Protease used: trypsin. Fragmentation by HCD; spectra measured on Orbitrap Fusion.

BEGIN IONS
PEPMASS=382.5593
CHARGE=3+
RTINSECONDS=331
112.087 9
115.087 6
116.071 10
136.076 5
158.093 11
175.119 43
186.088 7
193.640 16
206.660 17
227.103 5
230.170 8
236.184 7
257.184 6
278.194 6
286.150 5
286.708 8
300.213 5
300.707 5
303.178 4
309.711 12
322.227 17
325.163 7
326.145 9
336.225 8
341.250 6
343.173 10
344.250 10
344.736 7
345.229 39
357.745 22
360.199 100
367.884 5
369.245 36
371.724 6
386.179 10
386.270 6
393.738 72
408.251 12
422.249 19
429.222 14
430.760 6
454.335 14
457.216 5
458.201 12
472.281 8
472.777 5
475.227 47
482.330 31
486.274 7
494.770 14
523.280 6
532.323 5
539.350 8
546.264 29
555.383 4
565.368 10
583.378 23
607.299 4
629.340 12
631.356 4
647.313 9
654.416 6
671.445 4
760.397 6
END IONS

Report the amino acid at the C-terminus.
R, that is, arginine.

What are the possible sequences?
[TMT6plex]-RLTAN[Deamidated]GQR 0.99

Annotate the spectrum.
112.087: immonium R-NH3 | 158.093: y1-NH3 | 175.119: y1 | 186.088: internal-GQ | 193.640: b1(2+) | 230.170: cleaved tag | 286.150: y2-NH3 | 300.707: b3(2+) | 303.178: y2 | 336.225: b4(2+) | 343.173: y3-NH3 | 360.199: y3 | 386.270: b1 | 393.738: b5(2+) | 422.249: b6(2+) | 457.216: y4-H2O | 458.201: y4-NH3 | 475.227: y4 | 482.330: b2-NH3 | 486.274: b7(2+) | 546.264: y5 | 583.378: b3-NH3 | 647.313: y6 | 654.416: b4-NH3 | 671.445: b4 | 760.397: y7

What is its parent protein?
Small ribosomal subunit protein eS19 (CHLRE_02g106600v5, A8I403), residues 126 to 133.

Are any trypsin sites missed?
1 altogether: after R1.

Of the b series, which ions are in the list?
b1, b3, b4, b5, b6 and b7.

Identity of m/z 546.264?
The signal at m/z 546.264 is annotated y5: the last 5 residues (ANGQR), charge 1+.